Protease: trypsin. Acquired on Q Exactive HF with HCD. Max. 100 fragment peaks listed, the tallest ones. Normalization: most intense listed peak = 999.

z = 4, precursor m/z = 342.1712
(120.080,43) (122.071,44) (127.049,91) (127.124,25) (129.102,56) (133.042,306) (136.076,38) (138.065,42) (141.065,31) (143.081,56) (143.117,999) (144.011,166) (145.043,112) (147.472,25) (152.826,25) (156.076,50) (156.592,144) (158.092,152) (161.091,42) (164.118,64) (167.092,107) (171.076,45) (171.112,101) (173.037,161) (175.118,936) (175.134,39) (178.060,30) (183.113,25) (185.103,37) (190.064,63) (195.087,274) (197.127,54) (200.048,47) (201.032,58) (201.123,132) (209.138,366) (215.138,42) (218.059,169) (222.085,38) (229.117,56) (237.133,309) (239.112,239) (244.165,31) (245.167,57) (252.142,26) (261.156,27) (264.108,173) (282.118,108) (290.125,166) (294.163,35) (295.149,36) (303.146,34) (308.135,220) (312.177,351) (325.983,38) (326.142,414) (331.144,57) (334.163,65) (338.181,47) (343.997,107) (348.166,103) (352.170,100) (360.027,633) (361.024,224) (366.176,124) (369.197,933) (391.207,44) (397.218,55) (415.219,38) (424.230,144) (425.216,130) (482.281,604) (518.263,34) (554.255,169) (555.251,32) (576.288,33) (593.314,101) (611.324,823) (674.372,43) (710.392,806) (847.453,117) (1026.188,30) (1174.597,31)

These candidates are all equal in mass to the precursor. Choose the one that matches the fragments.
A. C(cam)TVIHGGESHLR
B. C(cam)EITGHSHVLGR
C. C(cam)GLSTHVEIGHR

Answer: C (C(cam)GLSTHVEIGHR).

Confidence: near certain
Labelled peaks:
175.12  y1
312.18  y2
156.59  y2^2+
369.20  y3
185.10  y3^2+
482.28  y4
611.32  y5
710.39  y6
847.45  y7
424.23  y7^2+
518.26  y9^2+
218.06  b2
331.14  b3
158.09  y1-NH3
295.15  y2-NH3
352.17  y3-NH3
593.31  y5-H2O
415.22  y7-H2O^2+
200.05  b2-H2O
133.04  a1
190.06  a2
303.15  a3
143.12  internal GL-CO
167.09  internal GH-CO
171.11  internal GL
183.11  internal LS-H2O
195.09  internal GH
201.12  internal LS
209.14  internal HV-CO
229.12  internal VE
237.13  internal HV
239.11  internal TH
308.14  internal STH-H2O
326.14  internal STH
338.18  internal THV
348.17  internal HVE-H2O
366.18  internal HVE
425.22  internal STHV